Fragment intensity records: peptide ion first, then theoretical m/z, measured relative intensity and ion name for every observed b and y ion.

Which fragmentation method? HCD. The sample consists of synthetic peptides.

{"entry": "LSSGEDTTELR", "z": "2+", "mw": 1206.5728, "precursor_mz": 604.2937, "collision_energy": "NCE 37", "peaks": [
  {"mz": 1007.464, "intensity": 100, "ann": "y9"},
  {"mz": 619.341, "intensity": 83, "ann": "y5"},
  {"mz": 734.368, "intensity": 82, "ann": "y6"},
  {"mz": 1094.496, "intensity": 70, "ann": "y10"},
  {"mz": 920.432, "intensity": 61, "ann": "y8"},
  {"mz": 288.203, "intensity": 51, "ann": "y2"},
  {"mz": 175.119, "intensity": 35, "ann": "y1"},
  {"mz": 518.293, "intensity": 29, "ann": "y4"},
  {"mz": 863.411, "intensity": 25, "ann": "y7"},
  {"mz": 201.123, "intensity": 25, "ann": "b2"},
  {"mz": 417.246, "intensity": 13, "ann": "y3"}
]}

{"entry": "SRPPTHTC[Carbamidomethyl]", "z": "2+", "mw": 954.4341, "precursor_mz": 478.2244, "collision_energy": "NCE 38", "peaks": [
  {"mz": 539.294, "intensity": 100, "ann": "b5"},
  {"mz": 179.048, "intensity": 90, "ann": "y1"},
  {"mz": 280.096, "intensity": 65, "ann": "y2"},
  {"mz": 244.140, "intensity": 59, "ann": "b2"},
  {"mz": 389.204, "intensity": 40, "ann": "b7++"},
  {"mz": 676.353, "intensity": 28, "ann": "b6"},
  {"mz": 712.308, "intensity": 28, "ann": "y6"},
  {"mz": 338.680, "intensity": 20, "ann": "b6++"},
  {"mz": 417.155, "intensity": 12, "ann": "y3"},
  {"mz": 615.255, "intensity": 10, "ann": "y5"},
  {"mz": 341.193, "intensity": 6, "ann": "b3"},
  {"mz": 270.150, "intensity": 6, "ann": "b5++"},
  {"mz": 356.658, "intensity": 5, "ann": "y6++"},
  {"mz": 518.203, "intensity": 2, "ann": "y4"}
]}

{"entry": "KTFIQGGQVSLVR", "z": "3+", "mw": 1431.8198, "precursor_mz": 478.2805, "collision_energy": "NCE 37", "peaks": [
  {"mz": 474.303, "intensity": 100, "ann": "y4"},
  {"mz": 573.372, "intensity": 47, "ann": "y5"},
  {"mz": 175.119, "intensity": 31, "ann": "y1"},
  {"mz": 387.271, "intensity": 19, "ann": "y3"},
  {"mz": 274.187, "intensity": 17, "ann": "y2"},
  {"mz": 490.302, "intensity": 15, "ann": "b4"},
  {"mz": 815.473, "intensity": 14, "ann": "y8"},
  {"mz": 860.462, "intensity": 10, "ann": "b8"},
  {"mz": 701.430, "intensity": 8, "ann": "y6"},
  {"mz": 732.404, "intensity": 7, "ann": "b7"},
  {"mz": 377.218, "intensity": 7, "ann": "b3"},
  {"mz": 758.452, "intensity": 6, "ann": "y7"},
  {"mz": 230.150, "intensity": 5, "ann": "b2"},
  {"mz": 618.361, "intensity": 4, "ann": "b5"},
  {"mz": 309.684, "intensity": 4, "ann": "b5++"},
  {"mz": 675.382, "intensity": 3, "ann": "b6"},
  {"mz": 338.195, "intensity": 2, "ann": "b6++"},
  {"mz": 943.532, "intensity": 1, "ann": "y9"},
  {"mz": 237.655, "intensity": 1, "ann": "y4++"},
  {"mz": 366.706, "intensity": 1, "ann": "b7++"},
  {"mz": 245.655, "intensity": 1, "ann": "b4++"}
]}

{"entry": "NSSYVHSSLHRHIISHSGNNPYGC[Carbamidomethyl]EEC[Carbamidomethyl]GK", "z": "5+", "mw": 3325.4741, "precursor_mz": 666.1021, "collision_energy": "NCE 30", "peaks": [
  {"mz": 743.362, "intensity": 100, "ann": "b20+++"},
  {"mz": 839.302, "intensity": 76, "ann": "y7"},
  {"mz": 705.347, "intensity": 20, "ann": "b19+++"},
  {"mz": 550.213, "intensity": 13, "ann": "y9++"},
  {"mz": 364.165, "intensity": 13, "ann": "y3"},
  {"mz": 493.208, "intensity": 9, "ann": "y4"},
  {"mz": 782.281, "intensity": 9, "ann": "y6"},
  {"mz": 622.250, "intensity": 9, "ann": "y5"},
  {"mz": 1002.366, "intensity": 8, "ann": "y8"},
  {"mz": 202.082, "intensity": 5, "ann": "b2"},
  {"mz": 1057.517, "intensity": 5, "ann": "b19++"},
  {"mz": 1099.418, "intensity": 4, "ann": "y9"},
  {"mz": 775.713, "intensity": 3, "ann": "b21+++"},
  {"mz": 391.644, "intensity": 3, "ann": "y6++"},
  {"mz": 667.333, "intensity": 3, "ann": "b18+++"},
  {"mz": 204.134, "intensity": 3, "ann": "y2"}
]}

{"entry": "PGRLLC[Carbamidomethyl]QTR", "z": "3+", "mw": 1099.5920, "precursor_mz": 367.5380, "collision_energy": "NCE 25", "peaks": [
  {"mz": 502.277, "intensity": 100, "ann": "y8++"},
  {"mz": 564.256, "intensity": 14, "ann": "y4"},
  {"mz": 404.225, "intensity": 13, "ann": "y3"},
  {"mz": 276.167, "intensity": 6, "ann": "y2"},
  {"mz": 269.179, "intensity": 6, "ann": "b5++"},
  {"mz": 349.194, "intensity": 5, "ann": "b6++"},
  {"mz": 537.351, "intensity": 4, "ann": "b5"},
  {"mz": 175.119, "intensity": 4, "ann": "y1"},
  {"mz": 473.766, "intensity": 3, "ann": "y7++"},
  {"mz": 424.267, "intensity": 3, "ann": "b4"},
  {"mz": 212.637, "intensity": 2, "ann": "b4++"},
  {"mz": 282.632, "intensity": 2, "ann": "y4++"},
  {"mz": 311.183, "intensity": 1, "ann": "b3"},
  {"mz": 677.340, "intensity": 1, "ann": "y5"},
  {"mz": 790.424, "intensity": 1, "ann": "y6"},
  {"mz": 155.081, "intensity": 1, "ann": "b2"},
  {"mz": 413.224, "intensity": 1, "ann": "b7++"},
  {"mz": 156.095, "intensity": 1, "ann": "b3++"},
  {"mz": 463.747, "intensity": 1, "ann": "b8++"}
]}

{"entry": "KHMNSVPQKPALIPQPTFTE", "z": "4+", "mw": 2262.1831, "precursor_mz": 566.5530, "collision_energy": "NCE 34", "peaks": [
  {"mz": 148.060, "intensity": 100, "ann": "y1"},
  {"mz": 697.345, "intensity": 59, "ann": "b6"},
  {"mz": 249.108, "intensity": 56, "ann": "y2"},
  {"mz": 722.908, "intensity": 41, "ann": "b13++"},
  {"mz": 666.366, "intensity": 25, "ann": "b12++"},
  {"mz": 594.277, "intensity": 21, "ann": "y5"},
  {"mz": 835.464, "intensity": 18, "ann": "b15++"},
  {"mz": 199.104, "intensity": 15, "ann": "b3++"},
  {"mz": 266.161, "intensity": 11, "ann": "b2"},
  {"mz": 598.277, "intensity": 9, "ann": "b5"},
  {"mz": 922.456, "intensity": 8, "ann": "b8"},
  {"mz": 349.176, "intensity": 8, "ann": "b6++"},
  {"mz": 397.202, "intensity": 7, "ann": "b3"},
  {"mz": 396.177, "intensity": 5, "ann": "y3"},
  {"mz": 819.388, "intensity": 5, "ann": "y7"},
  {"mz": 609.824, "intensity": 5, "ann": "b11++"},
  {"mz": 1050.551, "intensity": 4, "ann": "b9"},
  {"mz": 511.245, "intensity": 3, "ann": "b4"},
  {"mz": 712.370, "intensity": 3, "ann": "y19+++"},
  {"mz": 771.435, "intensity": 3, "ann": "b14++"},
  {"mz": 623.345, "intensity": 2, "ann": "b17+++"},
  {"mz": 482.275, "intensity": 2, "ann": "b13+++"},
  {"mz": 574.306, "intensity": 2, "ann": "b10++"},
  {"mz": 525.779, "intensity": 1, "ann": "b9++"},
  {"mz": 934.514, "intensity": 1, "ann": "b17++"},
  {"mz": 461.732, "intensity": 1, "ann": "b8++"},
  {"mz": 256.126, "intensity": 1, "ann": "b4++"},
  {"mz": 444.580, "intensity": 1, "ann": "b12+++"},
  {"mz": 299.642, "intensity": 1, "ann": "b5++"},
  {"mz": 397.703, "intensity": 1, "ann": "b7++"}
]}

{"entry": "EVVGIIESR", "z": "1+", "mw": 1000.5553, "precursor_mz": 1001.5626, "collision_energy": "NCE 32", "peaks": [
  {"mz": 262.151, "intensity": 100, "ann": "y2"},
  {"mz": 385.208, "intensity": 59, "ann": "b4"},
  {"mz": 498.292, "intensity": 56, "ann": "b5"},
  {"mz": 175.119, "intensity": 50, "ann": "y1"},
  {"mz": 872.520, "intensity": 32, "ann": "y8"},
  {"mz": 391.194, "intensity": 14, "ann": "y3"},
  {"mz": 229.118, "intensity": 13, "ann": "b2"},
  {"mz": 674.383, "intensity": 13, "ann": "y6"},
  {"mz": 504.278, "intensity": 7, "ann": "y4"}
]}

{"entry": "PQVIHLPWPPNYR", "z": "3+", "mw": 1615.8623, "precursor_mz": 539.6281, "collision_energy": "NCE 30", "peaks": [
  {"mz": 646.331, "intensity": 100, "ann": "y5"},
  {"mz": 929.463, "intensity": 41, "ann": "y7"},
  {"mz": 575.330, "intensity": 32, "ann": "b5"},
  {"mz": 323.669, "intensity": 32, "ann": "y5++"},
  {"mz": 549.278, "intensity": 28, "ann": "y4"},
  {"mz": 688.414, "intensity": 28, "ann": "b6"},
  {"mz": 288.169, "intensity": 17, "ann": "b5++"},
  {"mz": 465.235, "intensity": 15, "ann": "y7++"},
  {"mz": 438.271, "intensity": 12, "ann": "b4"},
  {"mz": 325.187, "intensity": 11, "ann": "b3"},
  {"mz": 832.410, "intensity": 11, "ann": "y6"},
  {"mz": 226.119, "intensity": 11, "ann": "b2"},
  {"mz": 344.711, "intensity": 11, "ann": "b6++"},
  {"mz": 393.237, "intensity": 7, "ann": "b7++"},
  {"mz": 971.546, "intensity": 4, "ann": "b8"},
  {"mz": 175.119, "intensity": 4, "ann": "y1"},
  {"mz": 486.277, "intensity": 3, "ann": "b8++"},
  {"mz": 534.803, "intensity": 3, "ann": "b9++"},
  {"mz": 1042.547, "intensity": 2, "ann": "y8"},
  {"mz": 275.143, "intensity": 1, "ann": "y4++"},
  {"mz": 785.467, "intensity": 1, "ann": "b7"},
  {"mz": 760.412, "intensity": 1, "ann": "y12++"},
  {"mz": 696.383, "intensity": 1, "ann": "y11++"},
  {"mz": 1179.606, "intensity": 1, "ann": "y9"},
  {"mz": 416.709, "intensity": 1, "ann": "y6++"}
]}

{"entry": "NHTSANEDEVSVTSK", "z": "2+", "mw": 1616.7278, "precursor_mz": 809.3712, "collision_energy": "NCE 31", "peaks": [
  {"mz": 252.109, "intensity": 100, "ann": "b2"},
  {"mz": 335.193, "intensity": 45, "ann": "y3"},
  {"mz": 1366.633, "intensity": 38, "ann": "y13"},
  {"mz": 1265.586, "intensity": 34, "ann": "y12"},
  {"mz": 521.293, "intensity": 25, "ann": "y5"},
  {"mz": 234.145, "intensity": 18, "ann": "y2"},
  {"mz": 353.157, "intensity": 17, "ann": "b3"},
  {"mz": 998.381, "intensity": 12, "ann": "b9"},
  {"mz": 1107.516, "intensity": 11, "ann": "y10"},
  {"mz": 147.113, "intensity": 10, "ann": "y1"},
  {"mz": 434.261, "intensity": 10, "ann": "y4"},
  {"mz": 752.350, "intensity": 10, "ann": "y14++"},
  {"mz": 1178.554, "intensity": 10, "ann": "y11"},
  {"mz": 620.361, "intensity": 10, "ann": "y6"},
  {"mz": 749.404, "intensity": 9, "ann": "y7"},
  {"mz": 864.431, "intensity": 8, "ann": "y8"},
  {"mz": 1097.449, "intensity": 7, "ann": "b10"},
  {"mz": 869.338, "intensity": 6, "ann": "b8"},
  {"mz": 993.474, "intensity": 6, "ann": "y9"},
  {"mz": 1184.481, "intensity": 5, "ann": "b11"},
  {"mz": 754.311, "intensity": 4, "ann": "b7"},
  {"mz": 625.269, "intensity": 4, "ann": "b6"},
  {"mz": 440.189, "intensity": 3, "ann": "b4"},
  {"mz": 511.226, "intensity": 3, "ann": "b5"},
  {"mz": 499.694, "intensity": 3, "ann": "b9++"},
  {"mz": 592.744, "intensity": 2, "ann": "b11++"},
  {"mz": 435.173, "intensity": 2, "ann": "b8++"},
  {"mz": 1283.550, "intensity": 2, "ann": "b12"}
]}

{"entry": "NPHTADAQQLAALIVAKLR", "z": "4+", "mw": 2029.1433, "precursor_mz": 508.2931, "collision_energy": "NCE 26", "peaks": [
  {"mz": 477.827, "intensity": 100, "ann": "y9++"},
  {"mz": 534.369, "intensity": 86, "ann": "y10++"},
  {"mz": 598.398, "intensity": 59, "ann": "y11++"},
  {"mz": 418.188, "intensity": 30, "ann": "b8++"},
  {"mz": 442.308, "intensity": 21, "ann": "y8++"},
  {"mz": 482.218, "intensity": 20, "ann": "b9++"},
  {"mz": 707.311, "intensity": 19, "ann": "b7"},
  {"mz": 636.274, "intensity": 18, "ann": "b6"},
  {"mz": 354.159, "intensity": 16, "ann": "b7++"},
  {"mz": 586.404, "intensity": 16, "ann": "y5"},
  {"mz": 835.369, "intensity": 15, "ann": "b8"},
  {"mz": 699.488, "intensity": 12, "ann": "y6"},
  {"mz": 406.789, "intensity": 10, "ann": "y7++"},
  {"mz": 538.760, "intensity": 8, "ann": "b10++"},
  {"mz": 487.335, "intensity": 8, "ann": "y4"},
  {"mz": 963.428, "intensity": 8, "ann": "b9"},
  {"mz": 812.572, "intensity": 6, "ann": "y7"},
  {"mz": 883.609, "intensity": 6, "ann": "y8"},
  {"mz": 399.268, "intensity": 6, "ann": "y11+++"},
  {"mz": 356.581, "intensity": 5, "ann": "y10+++"},
  {"mz": 350.247, "intensity": 5, "ann": "y6++"},
  {"mz": 662.427, "intensity": 5, "ann": "y12++"},
  {"mz": 607.023, "intensity": 4, "ann": "y17+++"},
  {"mz": 175.119, "intensity": 4, "ann": "y1"},
  {"mz": 521.247, "intensity": 3, "ann": "b5"},
  {"mz": 954.646, "intensity": 3, "ann": "y9"},
  {"mz": 212.103, "intensity": 3, "ann": "b2"},
  {"mz": 450.210, "intensity": 3, "ann": "b4"}
]}

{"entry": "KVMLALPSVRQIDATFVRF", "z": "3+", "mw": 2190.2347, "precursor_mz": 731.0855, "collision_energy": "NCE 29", "peaks": [
  {"mz": 982.543, "intensity": 100, "ann": "y17++"},
  {"mz": 860.481, "intensity": 50, "ann": "y15++"},
  {"mz": 768.420, "intensity": 45, "ann": "y13++"},
  {"mz": 917.023, "intensity": 37, "ann": "y16++"},
  {"mz": 1032.077, "intensity": 34, "ann": "y18++"},
  {"mz": 824.962, "intensity": 24, "ann": "y14++"},
  {"mz": 740.409, "intensity": 17, "ann": "y6"},
  {"mz": 228.171, "intensity": 9, "ann": "b2"},
  {"mz": 656.416, "intensity": 7, "ann": "b6"},
  {"mz": 472.295, "intensity": 6, "ann": "b4"},
  {"mz": 543.332, "intensity": 5, "ann": "b5"},
  {"mz": 359.211, "intensity": 5, "ann": "b3"},
  {"mz": 726.424, "intensity": 3, "ann": "b13++"},
  {"mz": 676.378, "intensity": 3, "ann": "y11++"},
  {"mz": 855.436, "intensity": 2, "ann": "y7"},
  {"mz": 166.086, "intensity": 2, "ann": "y1"},
  {"mz": 719.894, "intensity": 1, "ann": "y12++"},
  {"mz": 1096.579, "intensity": 1, "ann": "y9"}
]}

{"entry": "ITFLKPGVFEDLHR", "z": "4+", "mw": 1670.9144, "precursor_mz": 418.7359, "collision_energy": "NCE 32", "peaks": [
  {"mz": 535.275, "intensity": 100, "ann": "y9++"},
  {"mz": 669.331, "intensity": 98, "ann": "y5"},
  {"mz": 1069.542, "intensity": 93, "ann": "y9"},
  {"mz": 816.400, "intensity": 92, "ann": "y6"},
  {"mz": 540.289, "intensity": 90, "ann": "y4"},
  {"mz": 425.262, "intensity": 84, "ann": "y3"},
  {"mz": 175.119, "intensity": 63, "ann": "y1"},
  {"mz": 312.178, "intensity": 55, "ann": "y2"},
  {"mz": 972.490, "intensity": 45, "ann": "y8"},
  {"mz": 599.322, "intensity": 33, "ann": "y10++"},
  {"mz": 215.139, "intensity": 25, "ann": "b2"},
  {"mz": 213.135, "intensity": 22, "ann": "y3++"},
  {"mz": 408.704, "intensity": 16, "ann": "y6++"},
  {"mz": 915.468, "intensity": 14, "ann": "y7"},
  {"mz": 156.593, "intensity": 12, "ann": "y2++"},
  {"mz": 486.749, "intensity": 8, "ann": "y8++"},
  {"mz": 270.648, "intensity": 7, "ann": "y4++"},
  {"mz": 362.207, "intensity": 6, "ann": "b3"},
  {"mz": 655.864, "intensity": 5, "ann": "y11++"},
  {"mz": 458.238, "intensity": 4, "ann": "y7++"},
  {"mz": 357.186, "intensity": 3, "ann": "y9+++"},
  {"mz": 486.602, "intensity": 2, "ann": "y12+++"},
  {"mz": 335.169, "intensity": 2, "ann": "y5++"},
  {"mz": 399.884, "intensity": 2, "ann": "y10+++"},
  {"mz": 1197.637, "intensity": 2, "ann": "y10"}
]}

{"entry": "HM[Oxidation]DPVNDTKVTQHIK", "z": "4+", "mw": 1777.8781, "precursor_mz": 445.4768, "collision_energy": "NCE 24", "peaks": [
  {"mz": 592.325, "intensity": 100, "ann": "y10++"},
  {"mz": 497.181, "intensity": 41, "ann": "b4"},
  {"mz": 400.129, "intensity": 22, "ann": "b3"},
  {"mz": 477.790, "intensity": 13, "ann": "y8++"},
  {"mz": 535.304, "intensity": 13, "ann": "y9++"},
  {"mz": 596.250, "intensity": 8, "ann": "b5"},
  {"mz": 626.362, "intensity": 6, "ann": "y5"},
  {"mz": 725.430, "intensity": 6, "ann": "y6"},
  {"mz": 147.113, "intensity": 4, "ann": "y1"},
  {"mz": 260.197, "intensity": 3, "ann": "y2"},
  {"mz": 318.863, "intensity": 3, "ann": "y8+++"},
  {"mz": 249.094, "intensity": 3, "ann": "b4++"},
  {"mz": 395.219, "intensity": 3, "ann": "y10+++"},
  {"mz": 641.859, "intensity": 3, "ann": "y11++"},
  {"mz": 298.628, "intensity": 2, "ann": "b5++"},
  {"mz": 397.256, "intensity": 1, "ann": "y3"},
  {"mz": 460.593, "intensity": 1, "ann": "y12+++"},
  {"mz": 285.102, "intensity": 1, "ann": "b2"},
  {"mz": 525.314, "intensity": 1, "ann": "y4"}
]}